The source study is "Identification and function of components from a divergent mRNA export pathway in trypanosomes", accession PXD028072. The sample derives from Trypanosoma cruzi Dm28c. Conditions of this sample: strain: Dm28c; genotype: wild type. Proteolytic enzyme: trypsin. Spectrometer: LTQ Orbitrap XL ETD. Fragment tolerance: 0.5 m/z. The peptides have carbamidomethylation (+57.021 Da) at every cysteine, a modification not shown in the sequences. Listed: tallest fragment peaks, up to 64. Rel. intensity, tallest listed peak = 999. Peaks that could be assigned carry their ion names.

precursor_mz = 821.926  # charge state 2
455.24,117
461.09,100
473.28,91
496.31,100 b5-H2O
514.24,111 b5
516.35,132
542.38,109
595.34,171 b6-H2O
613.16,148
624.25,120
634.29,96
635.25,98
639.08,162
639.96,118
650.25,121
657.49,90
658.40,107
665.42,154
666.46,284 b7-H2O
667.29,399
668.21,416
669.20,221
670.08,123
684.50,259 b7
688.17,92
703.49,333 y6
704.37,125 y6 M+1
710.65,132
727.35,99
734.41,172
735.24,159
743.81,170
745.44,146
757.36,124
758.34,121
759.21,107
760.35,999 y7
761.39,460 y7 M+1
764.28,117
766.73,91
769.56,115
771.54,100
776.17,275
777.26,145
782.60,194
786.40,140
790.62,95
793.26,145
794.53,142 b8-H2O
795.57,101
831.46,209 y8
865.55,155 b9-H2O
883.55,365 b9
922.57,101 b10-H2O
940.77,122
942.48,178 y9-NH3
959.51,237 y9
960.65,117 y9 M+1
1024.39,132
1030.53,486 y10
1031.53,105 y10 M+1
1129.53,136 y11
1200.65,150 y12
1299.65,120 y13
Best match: ETIVAVAQAGPEMQAK
Confidence in the match: 0.99
Modified residues: none
Elemental formula: C70H119N19O24S
Matched intensity: 47%
Bonds covered: 8 of 15
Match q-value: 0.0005
Residues whose order the peaks leave open: E1-I3, P11-K16